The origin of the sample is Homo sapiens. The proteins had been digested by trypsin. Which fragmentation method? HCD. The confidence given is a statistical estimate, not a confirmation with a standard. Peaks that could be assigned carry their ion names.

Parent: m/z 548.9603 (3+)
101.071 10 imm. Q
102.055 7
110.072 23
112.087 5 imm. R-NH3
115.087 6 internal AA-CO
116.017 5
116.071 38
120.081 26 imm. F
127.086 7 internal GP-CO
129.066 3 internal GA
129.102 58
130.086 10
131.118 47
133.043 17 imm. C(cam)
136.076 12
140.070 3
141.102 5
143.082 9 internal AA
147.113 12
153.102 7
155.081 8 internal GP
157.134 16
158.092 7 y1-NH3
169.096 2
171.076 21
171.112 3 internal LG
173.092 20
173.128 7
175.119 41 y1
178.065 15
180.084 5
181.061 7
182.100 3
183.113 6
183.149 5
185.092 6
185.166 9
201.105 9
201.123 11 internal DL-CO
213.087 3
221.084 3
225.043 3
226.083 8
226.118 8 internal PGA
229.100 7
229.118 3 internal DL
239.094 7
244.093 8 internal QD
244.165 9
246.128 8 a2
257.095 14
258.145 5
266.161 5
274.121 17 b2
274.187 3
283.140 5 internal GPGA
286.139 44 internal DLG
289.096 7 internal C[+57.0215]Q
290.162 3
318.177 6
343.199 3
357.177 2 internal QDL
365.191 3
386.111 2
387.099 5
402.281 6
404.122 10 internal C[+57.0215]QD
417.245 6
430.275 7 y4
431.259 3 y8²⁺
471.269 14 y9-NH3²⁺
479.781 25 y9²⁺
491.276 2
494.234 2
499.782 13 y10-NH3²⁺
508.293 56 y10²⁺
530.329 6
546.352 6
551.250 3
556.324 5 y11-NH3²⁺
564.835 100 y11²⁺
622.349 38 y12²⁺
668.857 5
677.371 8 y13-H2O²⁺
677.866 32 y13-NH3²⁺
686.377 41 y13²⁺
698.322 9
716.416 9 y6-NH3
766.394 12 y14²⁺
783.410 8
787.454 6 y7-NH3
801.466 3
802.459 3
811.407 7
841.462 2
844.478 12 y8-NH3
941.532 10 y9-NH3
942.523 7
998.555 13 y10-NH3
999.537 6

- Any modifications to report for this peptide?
  Yep: carbamidomethylation on C2.

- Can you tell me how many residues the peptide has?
  15 residues in total.

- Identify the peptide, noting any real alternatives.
  LC[+57.0215]QDLGPGAFRLAAR
Probability correct: 99%